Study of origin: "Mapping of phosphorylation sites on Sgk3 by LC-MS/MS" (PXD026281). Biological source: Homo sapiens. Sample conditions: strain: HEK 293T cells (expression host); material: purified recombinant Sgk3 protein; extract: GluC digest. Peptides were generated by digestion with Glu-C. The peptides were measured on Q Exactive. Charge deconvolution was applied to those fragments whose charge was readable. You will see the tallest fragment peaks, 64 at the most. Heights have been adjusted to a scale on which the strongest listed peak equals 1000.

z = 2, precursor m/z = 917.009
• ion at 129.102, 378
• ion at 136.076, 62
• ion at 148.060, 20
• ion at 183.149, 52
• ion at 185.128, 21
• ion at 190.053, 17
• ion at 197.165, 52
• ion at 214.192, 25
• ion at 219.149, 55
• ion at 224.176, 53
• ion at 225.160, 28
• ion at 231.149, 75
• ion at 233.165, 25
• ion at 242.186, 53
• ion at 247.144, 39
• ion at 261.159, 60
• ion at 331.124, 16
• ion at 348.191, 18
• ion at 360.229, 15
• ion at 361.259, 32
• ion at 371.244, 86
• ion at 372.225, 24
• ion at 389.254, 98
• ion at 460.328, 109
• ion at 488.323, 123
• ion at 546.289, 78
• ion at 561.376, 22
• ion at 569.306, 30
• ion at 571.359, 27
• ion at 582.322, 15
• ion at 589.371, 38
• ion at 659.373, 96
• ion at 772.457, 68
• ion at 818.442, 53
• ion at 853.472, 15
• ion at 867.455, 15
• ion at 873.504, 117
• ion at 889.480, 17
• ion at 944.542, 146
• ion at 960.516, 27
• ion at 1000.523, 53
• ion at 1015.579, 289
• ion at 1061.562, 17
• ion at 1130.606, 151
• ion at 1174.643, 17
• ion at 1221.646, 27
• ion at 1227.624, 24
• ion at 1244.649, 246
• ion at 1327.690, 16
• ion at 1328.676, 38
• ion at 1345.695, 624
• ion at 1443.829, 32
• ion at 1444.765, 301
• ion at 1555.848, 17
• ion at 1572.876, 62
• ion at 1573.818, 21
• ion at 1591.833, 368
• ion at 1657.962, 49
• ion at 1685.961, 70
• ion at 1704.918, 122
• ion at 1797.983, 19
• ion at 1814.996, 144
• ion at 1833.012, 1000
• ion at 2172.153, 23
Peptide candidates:
  KLFVTNDAATILRELE, 99%
Chemical formula: C82H137N21O26 | Calculated monoisotopic mass: 1832.0044 Da | Explained intensity: 83% | Bond coverage: 15 of 15 | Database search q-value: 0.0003 | From protein: T-complex protein 1 subunit theta (CCT8, P50990) | Neutral mass: 1832.003 Da
Ions assigned:
• ion at 129.102, 378 "?"
• ion at 136.076, 62 "?"
• ion at 148.060, 20 "y1"
• ion at 183.149, 52 "?"
• ion at 185.128, 21 "?"
• ion at 190.053, 17 "?"
• ion at 197.165, 52 "?"
• ion at 214.192, 25 "a2"
• ion at 219.149, 55 "internal FV-CO"
• ion at 224.176, 53 "b2-H2O"
• ion at 225.160, 28 "b2-NH3"
• ion at 231.149, 75 "?"
• ion at 233.165, 25 "internal LF-CO"
• ion at 242.186, 53 "b2"
• ion at 247.144, 39 "internal FV"
• ion at 261.159, 60 "internal LF"
• ion at 331.124, 16 "internal TND"
• ion at 348.191, 18 "internal FVT"
• ion at 360.229, 15 "internal LFV"
• ion at 361.259, 32 "a3"
• ion at 371.244, 86 "b3-H2O"
• ion at 372.225, 24 "b3-NH3"
• ion at 389.254, 98 "b3"
• ion at 460.328, 109 "a4"
• ion at 488.323, 123 "b4"
• ion at 546.289, 78 "y4"
• ion at 561.376, 22 "a5"
• ion at 569.306, 30 "?"
• ion at 571.359, 27 "b5-H2O"
• ion at 582.322, 15 "?"
• ion at 589.371, 38 "b5"
• ion at 659.373, 96 "y5"
• ion at 772.457, 68 "y6"
• ion at 818.442, 53 "b7"
• ion at 853.472, 15 "?"
• ion at 867.455, 15 "?"
• ion at 873.504, 117 "y7"
• ion at 889.480, 17 "b8"
• ion at 944.542, 146 "y8"
• ion at 960.516, 27 "b9"
• ion at 1000.523, 53 "?"
• ion at 1015.579, 289 "y9"
• ion at 1061.562, 17 "b10"
• ion at 1130.606, 151 "y10"
• ion at 1174.643, 17 "b11"
• ion at 1221.646, 27 "?"
• ion at 1227.624, 24 "y11-NH3"
• ion at 1244.649, 246 "y11"
• ion at 1327.690, 16 "y12-H2O"
• ion at 1328.676, 38 "y12-NH3"
• ion at 1345.695, 624 "y12"
• ion at 1443.829, 32 "b13"
• ion at 1444.765, 301 "y13"
• ion at 1555.848, 17 "b14-NH3"
• ion at 1572.876, 62 "b14"
• ion at 1573.818, 21 "y14-H2O"
• ion at 1591.833, 368 "y14"
• ion at 1657.962, 49 "a15"
• ion at 1685.961, 70 "b15"
• ion at 1704.918, 122 "y15"
• ion at 1797.983, 19 "?"
• ion at 1814.996, 144 "?"
• ion at 1833.012, 1000 "precursor"
• ion at 2172.153, 23 "?"